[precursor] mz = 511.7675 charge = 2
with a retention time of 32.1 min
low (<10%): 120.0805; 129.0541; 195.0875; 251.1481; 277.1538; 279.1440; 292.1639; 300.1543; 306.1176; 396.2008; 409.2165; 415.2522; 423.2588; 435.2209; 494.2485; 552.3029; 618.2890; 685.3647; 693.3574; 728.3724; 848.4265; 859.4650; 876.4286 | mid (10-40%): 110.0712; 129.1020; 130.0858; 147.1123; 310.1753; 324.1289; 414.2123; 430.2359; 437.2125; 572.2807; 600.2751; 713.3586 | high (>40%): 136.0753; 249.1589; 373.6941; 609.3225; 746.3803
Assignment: YIHGELYK
Confidence: 0.99
Chemical formula: C49H71N11O13
Calculated mass: 1021.5233 Da
Precursor error: -2.8 ppm
Intensity explained: 95%
From protein: Cell surface A33 antigen (GPA33, Q99795)
Position in protein: 79-86
Species: Homo sapiens
Order not fixed by the main ion series: none
Assignments:
  147.1123 y1
  310.1753 y2
  423.2588 y3
  552.3029 y4
  609.3225 y5
  746.3803 y6
  373.6941 y6(2+)
  859.4650 y7
  430.2359 y7(2+)
  277.1538 b2
  414.2123 b3
  600.2751 b5
  713.3586 b6
  876.4286 b7
  129.1020 y1-H2O
  130.0858 y1-NH3
  292.1639 y2-H2O
  728.3724 y6-H2O
  396.2008 b3-H2O
  249.1589 a2
  572.2807 a5
  685.3647 a6
  848.4265 a7
  195.0875 internal-HG
  251.1481 internal-IH
  300.1543 internal-GEL
  306.1176 internal-HGE-H2O
  324.1289 internal-HGE
  437.2125 internal-IHGE
  110.0712 imm. H
  136.0753 imm. Y

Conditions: Species sampled: Homo sapiens. Fragmentation | HCD.